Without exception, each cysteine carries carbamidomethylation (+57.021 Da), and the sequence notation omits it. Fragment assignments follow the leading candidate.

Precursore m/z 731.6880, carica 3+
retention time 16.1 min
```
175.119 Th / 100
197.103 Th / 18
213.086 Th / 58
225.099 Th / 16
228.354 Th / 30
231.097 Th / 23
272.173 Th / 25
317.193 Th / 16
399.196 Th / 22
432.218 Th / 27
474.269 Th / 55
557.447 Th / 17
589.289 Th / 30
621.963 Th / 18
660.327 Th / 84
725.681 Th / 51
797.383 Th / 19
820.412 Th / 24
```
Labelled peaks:
ion	m/z
y1 +R	175.119
y4 +LAD	474.269
y5 +D	589.289
y6 +A	660.327
y7 +H	797.383
y7²⁺	399.196
y14²⁺	820.412
y16³⁺ +SH	621.963
b2 +ET	231.097
b2-H2O	213.086
precursor-H2O³⁺	725.681
internal-SH-CO	197.103
internal-SH	225.099
Peptide call: ETVSHLQKETENHADLADR (confidence 0.90)
PTMs: none
Chemical formula: C90H145N29O35
Theoretical neutral mass: 2192.0458 Da
Mass error: -1.6 ppm
Matched intensity: 82%
Protein: RNA polymerase-binding transcription factor DksA (dksA, B8H0C0)
Residues: 47-65
Protein's organism: Caulobacter vibrioides
Precursor neutral mass: 2192.042 Da
Order taken from the database: E1-T2, S4-H5, L6-N12, L16-D18

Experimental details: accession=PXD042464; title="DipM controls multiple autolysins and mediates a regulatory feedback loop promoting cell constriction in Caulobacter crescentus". The sample material stems from Caulobacter vibrioides. Sample details: strain: NA1000 derivative; material: cells; extract: anti-FLAG co-immunoprecipitation after formaldehyde crosslinking. The enzyme used for digestion was trypsin. Which instrument and fragmentation? Q Exactive Plus and HCD.